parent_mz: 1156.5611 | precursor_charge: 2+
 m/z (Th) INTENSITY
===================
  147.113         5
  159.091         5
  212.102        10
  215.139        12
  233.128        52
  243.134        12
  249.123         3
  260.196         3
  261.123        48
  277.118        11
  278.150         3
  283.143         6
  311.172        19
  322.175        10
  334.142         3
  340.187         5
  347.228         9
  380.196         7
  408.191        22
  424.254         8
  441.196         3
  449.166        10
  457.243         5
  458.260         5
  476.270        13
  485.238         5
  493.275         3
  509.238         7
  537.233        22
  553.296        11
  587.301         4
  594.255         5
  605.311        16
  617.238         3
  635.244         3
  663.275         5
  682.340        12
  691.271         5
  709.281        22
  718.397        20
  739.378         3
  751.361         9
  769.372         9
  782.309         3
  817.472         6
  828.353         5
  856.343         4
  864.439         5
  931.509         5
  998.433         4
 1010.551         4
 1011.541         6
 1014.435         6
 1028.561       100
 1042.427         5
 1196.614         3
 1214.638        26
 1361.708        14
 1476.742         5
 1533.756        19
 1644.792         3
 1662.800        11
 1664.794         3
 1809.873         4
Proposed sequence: ELPYFEGDFWPNVLEESIK
Match confidence: firm
Runners-up: none close
Modifications: none; Chemical formula: C110H154N22O33; Theoretical neutral mass: 2311.1049 Da; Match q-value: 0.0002; Order not shown by the fragments: E1-L2
Peak annotations: 147.113 (y1); 260.196 (y2); 347.228 (y3); 476.270 (y4); 605.311 (y5); 718.397 (y6); 817.472 (y7); 931.509 (y8); 1028.561 (y9); 1214.638 (y10); 1361.708 (y11); 1476.742 (y12); 1533.756 (y13); 1662.800 (y14); 1809.873 (y15); 243.134 (b2); 340.187 (b3); 458.260 (y4-18); 587.301 (y5-18); 1010.551 (y9-18); 1011.541 (y9-17); 1644.792 (y14-18); 322.175 (b3-18); 485.238 (b4-18); 215.139 (a2); 212.102 (int PN); 233.128 (int PY-28); 249.123 (int FE-28); 261.123 (int PY); 277.118 (int FE); 311.172 (int PNV); 334.142 (int FEG); 408.191 (int PYF); 424.254 (int PNVL); 449.166 (int FEGD); 537.233 (int PYFE); 553.296 (int PNVLE); 594.255 (int PYFEG); 682.340 (int PNVLEE); 709.281 (int PYFEGD); 159.091 (imm W)

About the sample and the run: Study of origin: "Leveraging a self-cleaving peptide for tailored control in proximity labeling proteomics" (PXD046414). Organism: Homo sapiens. Sample details: material: cells; extract: streptavidin pull-down of biotinylated proteins. enzyme=trypsin. What were the spectra measured on? Q Exactive HF. Fragment peaks have been charge-reduced to 1+ wherever their charge could be determined.